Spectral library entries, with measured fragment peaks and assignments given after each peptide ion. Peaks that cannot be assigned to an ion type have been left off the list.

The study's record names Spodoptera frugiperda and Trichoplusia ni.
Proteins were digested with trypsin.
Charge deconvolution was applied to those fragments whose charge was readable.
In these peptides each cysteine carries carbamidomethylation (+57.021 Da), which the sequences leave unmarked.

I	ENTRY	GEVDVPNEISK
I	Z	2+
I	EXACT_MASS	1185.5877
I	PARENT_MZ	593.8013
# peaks
129.10 -> I=6 <y1-H2O>
130.09 -> I=2 <y1-NH3>
147.11 -> I=5 <y1>
159.08 -> I=40 <a2>
183.11 -> I=2 <int. IS-H2O>
187.07 -> I=69 <b2>
187.11 -> I=10 <int. VD-CO>
201.12 -> I=3 <int. IS>
211.11 -> I=2 <int. EV-H2O>
212.10 -> I=14 <int. PN>
215.10 -> I=19 <int. VD>
216.10 -> I=2 <int. NE-CO>
216.13 -> I=2 <y2-H2O>
229.12 -> I=2 <int. EV>
234.14 -> I=11 <y2>
244.09 -> I=2 <int. NE>
258.14 -> I=3 <a3>
286.14 -> I=14 <b3>
341.15 -> I=51 <int. PNE>
347.23 -> I=10 <y3>
357.17 -> I=4 <int. NEI>
373.17 -> I=2 <a4>
383.16 -> I=4 <b4-H2O>
401.17 -> I=16 <b4>
440.21 -> I=4 <int. VPNE>
454.23 -> I=25 <int. PNEI>
458.26 -> I=2 <y4-H2O>
472.24 -> I=3 <a5>
476.27 -> I=6 <y4>
500.23 -> I=2 <b5>
541.26 -> I=6 <int. PNEIS>
573.29 -> I=1 <y5-NH3>
590.31 -> I=6 <y5>
669.35 -> I=4 <y6-H2O>
670.34 -> I=4 <y6-NH3>
687.37 -> I=100 <y6>
768.42 -> I=1 <y7-H2O>
786.43 -> I=19 <y7>
884.44 -> I=1 <y8-NH3>
901.46 -> I=19 <y8>
1000.53 -> I=6 <y9>
Est. probability: 99%

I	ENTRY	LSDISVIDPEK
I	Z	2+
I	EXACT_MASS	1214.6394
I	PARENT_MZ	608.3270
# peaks
129.10 -> I=4 <y1-H2O>
130.09 -> I=4 <y1-NH3>
147.11 -> I=12 <y1>
159.11 -> I=4 <int. SV-CO>
173.13 -> I=22 <a2>
183.11 -> I=8 <b2-H2O>
185.16 -> I=2 <int. VI-CO>
187.11 -> I=6 <int. SV>
199.11 -> I=5 <int. PE-CO>
201.12 -> I=35 <b2>
203.07 -> I=3 <int. SD>
213.09 -> I=2 <int. DP>
213.16 -> I=1 <int. VI>
227.10 -> I=14 <int. PE>
229.12 -> I=4 <int. DI>
258.14 -> I=5 <y2-H2O>
276.16 -> I=6 <y2>
282.18 -> I=5 <int. ISV-H2O>
288.16 -> I=2 <a3>
298.14 -> I=33 <b3-H2O>
300.19 -> I=2 <int. ISV>
316.15 -> I=37 <b3>
342.13 -> I=3 <int. DPE>
355.20 -> I=5 <y3-H2O>
373.21 -> I=100 <y3>
403.18 -> I=3 <int. SDIS>
415.22 -> I=5 <int. DISV>
470.22 -> I=3 <y4-H2O>
471.21 -> I=2 <y4-NH3>
488.23 -> I=19 <y4>
601.32 -> I=13 <y5>
700.39 -> I=10 <y6>
787.42 -> I=38 <y7>
900.50 -> I=8 <y8>
1015.53 -> I=11 <y9>
1084.55 -> I=1 <y10-H2O>
1102.56 -> I=11 <y10>
Est. probability: 99%

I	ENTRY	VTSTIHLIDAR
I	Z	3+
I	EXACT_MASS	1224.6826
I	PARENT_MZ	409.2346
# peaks
110.07 -> I=41 <H immonium>
112.09 -> I=2 <R-NH3 immonium>
158.09 -> I=7 <y1-NH3>
161.09 -> I=6 <int. TS-CO>
171.08 -> I=5 <int. TS-H2O>
173.13 -> I=23 <a2>
175.12 -> I=22 <y1>
183.11 -> I=5 <b2-H2O>
187.14 -> I=17 <int. TI-CO>
189.09 -> I=6 <int. TS>
197.13 -> I=3 <int. TI-H2O>
201.12 -> I=14 <b2>
215.14 -> I=4 <int. TI>
223.16 -> I=9 <int. IH-CO>
229.12 -> I=4 <int. ID>
229.13 -> I=2 <y2-NH3>
246.16 -> I=100 <y2>
251.15 -> I=19 <int. IH>
344.16 -> I=2 <y3-NH3>
352.20 -> I=3 <int. TIH>
361.18 -> I=7 <y3>
364.24 -> I=4 <int. IHL>
439.23 -> I=6 <int. STIH>
474.27 -> I=18 <y4>
479.26 -> I=12 <int. HLID>
587.35 -> I=37 <y5>
707.39 -> I=2 <y6-NH3>
724.41 -> I=71 <y6>
837.49 -> I=10 <y7>
938.54 -> I=5 <y8>
1025.58 -> I=5 <y9>
Est. probability: 99%

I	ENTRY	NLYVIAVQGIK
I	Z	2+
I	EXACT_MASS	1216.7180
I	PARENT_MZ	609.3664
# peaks
129.10 -> I=8 <y1-H2O>
130.09 -> I=5 <y1-NH3>
136.08 -> I=51 <Y immonium>
143.12 -> I=2 <int. AV-CO>
147.11 -> I=9 <y1>
157.13 -> I=1 <int. IA-CO>
158.09 -> I=1 <int. QG-CO>
171.11 -> I=5 <int. AV>
185.13 -> I=4 <int. IA>
185.16 -> I=3 <int. VI-CO>
186.09 -> I=2 <int. QG>
200.14 -> I=100 <a2>
211.11 -> I=2 <b2-NH3>
213.16 -> I=4 <int. VI>
228.13 -> I=34 <b2>
235.14 -> I=11 <int. YV-CO>
249.16 -> I=3 <int. LY-CO>
260.20 -> I=3 <y2>
263.14 -> I=10 <int. YV>
277.15 -> I=3 <int. LY>
284.20 -> I=10 <int. VIA>
285.15 -> I=5 <int. VQG>
299.17 -> I=8 <int. AVQ>
317.22 -> I=14 <y3>
356.19 -> I=7 <int. AVQG>
373.19 -> I=4 <b3-H2O>
374.17 -> I=6 <b3-NH3>
376.22 -> I=6 <int. LYV>
383.27 -> I=3 <int. VIAV>
391.20 -> I=34 <b3>
427.27 -> I=5 <y4-H2O>
428.25 -> I=11 <y4-NH3>
445.28 -> I=14 <y4>
447.26 -> I=7 <int. YVIA>
490.26 -> I=2 <b4>
544.35 -> I=12 <y5>
615.38 -> I=21 <y6>
728.47 -> I=30 <y7>
827.53 -> I=21 <y8>
990.60 -> I=20 <y9>
Est. probability: 99%